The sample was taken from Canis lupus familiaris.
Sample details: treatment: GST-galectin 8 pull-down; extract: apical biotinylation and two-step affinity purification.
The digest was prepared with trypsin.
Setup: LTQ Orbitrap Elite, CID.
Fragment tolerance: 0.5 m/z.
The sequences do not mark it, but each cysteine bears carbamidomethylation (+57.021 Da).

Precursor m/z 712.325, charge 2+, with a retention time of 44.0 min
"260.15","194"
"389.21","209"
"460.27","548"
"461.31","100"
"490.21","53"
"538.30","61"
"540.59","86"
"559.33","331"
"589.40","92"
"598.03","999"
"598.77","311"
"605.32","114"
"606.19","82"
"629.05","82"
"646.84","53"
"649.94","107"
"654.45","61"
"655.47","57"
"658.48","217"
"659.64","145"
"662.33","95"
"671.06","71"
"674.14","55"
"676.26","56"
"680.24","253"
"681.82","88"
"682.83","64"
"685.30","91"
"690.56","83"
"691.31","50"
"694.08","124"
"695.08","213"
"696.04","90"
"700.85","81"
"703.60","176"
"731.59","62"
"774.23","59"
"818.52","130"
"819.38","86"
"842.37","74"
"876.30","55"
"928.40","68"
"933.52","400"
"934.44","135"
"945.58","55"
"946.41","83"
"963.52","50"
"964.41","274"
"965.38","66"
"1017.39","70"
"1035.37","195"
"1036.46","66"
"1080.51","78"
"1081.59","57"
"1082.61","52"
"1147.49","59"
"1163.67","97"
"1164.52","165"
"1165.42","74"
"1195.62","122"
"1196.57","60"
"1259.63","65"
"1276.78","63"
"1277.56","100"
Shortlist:
1. DLN[Deamidated]M[Oxidation]DCVVAEIK (high)
Formula: C58H98N14O23S2
Share of listed intensity explained: 62%
Cleavages seen: 10 of 11
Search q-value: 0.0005
Neutral mass: 1422.635 Da
Order not shown by the fragments: D1-L2
Ion assignments:
- 260.15: y2
- 389.21: y3
- 460.27: y4
- 461.31: y4 isotope
- 559.33: y5
- 589.40: y10-H2O++ or b5-NH3
- 598.03: y10++
- 606.19: b5
- 658.48: y6
- 703.60: precursor-H2O++
- 818.52: y7
- 819.38: y7 isotope
- 933.52: y8
- 934.44: y8 isotope
- 946.41: b8-H2O
- 964.41: b8
- 965.38: b8 isotope
- 1017.39: b9-H2O
- 1035.37: b9
- 1036.46: b9 isotope
- 1080.51: y9
- 1081.59: y9 isotope
- 1147.49: b10-NH3
- 1164.52: b10
- 1165.42: b10 isotope
- 1195.62: y10
- 1196.57: y10 isotope
- 1259.63: b11-H2O
- 1277.56: b11